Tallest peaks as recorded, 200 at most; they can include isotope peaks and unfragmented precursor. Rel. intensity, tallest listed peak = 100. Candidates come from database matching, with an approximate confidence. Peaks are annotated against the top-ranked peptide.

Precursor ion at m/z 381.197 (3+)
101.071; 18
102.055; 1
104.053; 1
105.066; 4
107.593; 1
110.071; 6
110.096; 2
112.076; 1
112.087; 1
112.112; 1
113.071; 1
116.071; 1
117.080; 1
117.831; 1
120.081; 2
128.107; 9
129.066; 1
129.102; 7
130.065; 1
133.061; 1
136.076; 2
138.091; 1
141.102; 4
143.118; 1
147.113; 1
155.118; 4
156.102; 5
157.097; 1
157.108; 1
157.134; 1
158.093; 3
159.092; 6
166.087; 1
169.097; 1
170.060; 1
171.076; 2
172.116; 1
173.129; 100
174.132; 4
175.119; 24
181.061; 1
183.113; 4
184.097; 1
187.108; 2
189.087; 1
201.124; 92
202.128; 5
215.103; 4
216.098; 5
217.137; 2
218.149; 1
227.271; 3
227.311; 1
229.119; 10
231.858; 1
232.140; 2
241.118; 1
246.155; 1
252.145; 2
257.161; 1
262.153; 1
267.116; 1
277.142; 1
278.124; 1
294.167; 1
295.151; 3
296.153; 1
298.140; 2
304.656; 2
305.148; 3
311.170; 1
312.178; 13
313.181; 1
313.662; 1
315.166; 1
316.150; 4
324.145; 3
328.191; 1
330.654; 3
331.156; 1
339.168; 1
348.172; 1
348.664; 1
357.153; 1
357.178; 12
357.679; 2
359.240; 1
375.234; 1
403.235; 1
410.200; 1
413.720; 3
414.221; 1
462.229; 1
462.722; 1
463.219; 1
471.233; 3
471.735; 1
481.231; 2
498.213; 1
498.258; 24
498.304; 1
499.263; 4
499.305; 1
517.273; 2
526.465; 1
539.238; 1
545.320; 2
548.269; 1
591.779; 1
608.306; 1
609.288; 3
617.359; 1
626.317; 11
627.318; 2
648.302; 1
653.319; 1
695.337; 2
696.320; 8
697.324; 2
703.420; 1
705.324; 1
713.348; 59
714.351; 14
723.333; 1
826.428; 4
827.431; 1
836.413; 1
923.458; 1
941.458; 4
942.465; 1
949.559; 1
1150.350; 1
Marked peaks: imm(Q) 101.071 | imm(H) 110.071 | imm(R-NH3) 112.087 | y1-H2O 157.108 | y1-NH3 158.093 | imm(W) 159.092 | a2 173.129 | a2 isotope 174.132 | y1 175.119 | b2-H2O 183.113 | int. VD-CO 187.108 | b2 201.124 | b2 isotope 202.128 | int. VD 215.103 | int. SQ 216.098 | int. DI 229.119 | y3-NH3^2+ 241.118 | y2-H2O 294.167 | y2-NH3 295.151 | int. WH-CO 296.153 | b3-H2O 298.140 | y4-NH3^2+ 305.148 | y2 312.178 | y2 isotope 313.181 | y4^2+ 313.662 | b3 316.150 | int. WH 324.145 | y5-H2O^2+ 348.172 | y5-NH3^2+ 348.664 | y5^2+ 357.178 | y5^2+ isotope 357.679 | y6^2+ 413.720 | y6^2+ isotope 414.221 | y7-H2O^2+ 462.229 | y7-NH3^2+ 462.722 | y7^2+ 471.233 | y7^2+ isotope 471.735 | y3-NH3 481.231 | y3 498.258 | y3 isotope 499.263 | int. SQWH 539.238 | y4-H2O 608.306 | y4-NH3 609.288 | y4 626.317 | y4 isotope 627.318 | y5-H2O 695.337 | y5-NH3 696.320 | y5-NH3 isotope 697.324 | y5 713.348 | y5 isotope 714.351 | y6 826.428 | y6 isotope 827.431 | y7 941.458 | y7 isotope 942.465
Best hit: TVDISQWHR (prob. 0.99)
Modifications: none
Elemental formula: C50H76N16O15
Calculated mass: 1140.5676 Da
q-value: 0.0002
Precursor neutral mass: 1140.569 Da
Peptide ends: one end was not made by the enzyme
Stretches of unproven order: T1-V2

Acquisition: Protein digestion was performed with trypsin. Fragmented using HCD.